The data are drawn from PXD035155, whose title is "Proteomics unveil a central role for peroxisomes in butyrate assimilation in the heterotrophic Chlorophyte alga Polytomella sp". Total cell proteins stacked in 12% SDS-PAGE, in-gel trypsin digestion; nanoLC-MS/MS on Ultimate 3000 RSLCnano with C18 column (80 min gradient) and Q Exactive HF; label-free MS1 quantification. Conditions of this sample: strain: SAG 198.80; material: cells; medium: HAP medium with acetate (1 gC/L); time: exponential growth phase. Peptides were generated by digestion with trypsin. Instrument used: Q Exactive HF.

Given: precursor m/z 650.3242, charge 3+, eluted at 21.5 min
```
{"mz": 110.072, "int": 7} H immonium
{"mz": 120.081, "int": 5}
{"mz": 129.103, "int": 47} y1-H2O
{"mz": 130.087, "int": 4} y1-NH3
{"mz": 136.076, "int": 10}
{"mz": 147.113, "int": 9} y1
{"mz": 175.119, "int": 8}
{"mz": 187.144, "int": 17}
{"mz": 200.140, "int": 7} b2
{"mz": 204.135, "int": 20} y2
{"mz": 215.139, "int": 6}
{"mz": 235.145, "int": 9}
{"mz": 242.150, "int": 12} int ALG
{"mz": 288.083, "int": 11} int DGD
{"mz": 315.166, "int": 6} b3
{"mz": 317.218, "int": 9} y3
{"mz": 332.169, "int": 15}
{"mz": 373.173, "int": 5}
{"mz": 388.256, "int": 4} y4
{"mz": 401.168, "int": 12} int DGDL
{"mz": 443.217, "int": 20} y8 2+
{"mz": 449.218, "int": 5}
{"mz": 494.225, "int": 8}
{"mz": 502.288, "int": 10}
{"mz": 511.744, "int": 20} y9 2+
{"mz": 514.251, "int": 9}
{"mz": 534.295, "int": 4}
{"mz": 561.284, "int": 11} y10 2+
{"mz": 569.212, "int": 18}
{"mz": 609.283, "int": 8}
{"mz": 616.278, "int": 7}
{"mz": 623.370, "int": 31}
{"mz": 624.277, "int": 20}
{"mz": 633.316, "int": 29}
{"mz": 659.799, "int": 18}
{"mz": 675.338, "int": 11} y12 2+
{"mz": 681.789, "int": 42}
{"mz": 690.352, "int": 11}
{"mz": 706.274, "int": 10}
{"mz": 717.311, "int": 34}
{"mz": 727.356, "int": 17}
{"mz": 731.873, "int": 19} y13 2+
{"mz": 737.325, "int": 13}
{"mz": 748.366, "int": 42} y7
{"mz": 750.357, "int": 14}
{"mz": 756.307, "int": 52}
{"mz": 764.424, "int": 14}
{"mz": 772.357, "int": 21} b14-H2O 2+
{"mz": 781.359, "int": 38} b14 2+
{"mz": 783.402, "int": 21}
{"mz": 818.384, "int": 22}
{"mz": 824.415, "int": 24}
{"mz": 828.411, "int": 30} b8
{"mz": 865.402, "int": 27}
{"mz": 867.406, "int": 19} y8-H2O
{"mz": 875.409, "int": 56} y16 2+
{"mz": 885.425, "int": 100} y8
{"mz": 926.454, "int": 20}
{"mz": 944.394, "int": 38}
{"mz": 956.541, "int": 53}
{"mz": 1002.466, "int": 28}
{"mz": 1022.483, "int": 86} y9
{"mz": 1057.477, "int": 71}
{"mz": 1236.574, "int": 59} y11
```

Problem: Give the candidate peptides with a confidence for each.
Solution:
* AKDGDLLDVHHDMNALGK	99%

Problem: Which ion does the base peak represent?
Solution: Ion y8 is the peak at m/z 885.425: the last 8 residues (HDMNALGK), charge 1+.

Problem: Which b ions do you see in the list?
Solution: b2, b3, b8 and b14.

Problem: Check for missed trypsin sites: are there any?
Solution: 1, namely after K2.

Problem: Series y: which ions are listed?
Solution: y1, y2, y3, y4, y7, y8, y9, y10, y11, y12, y13 and y16.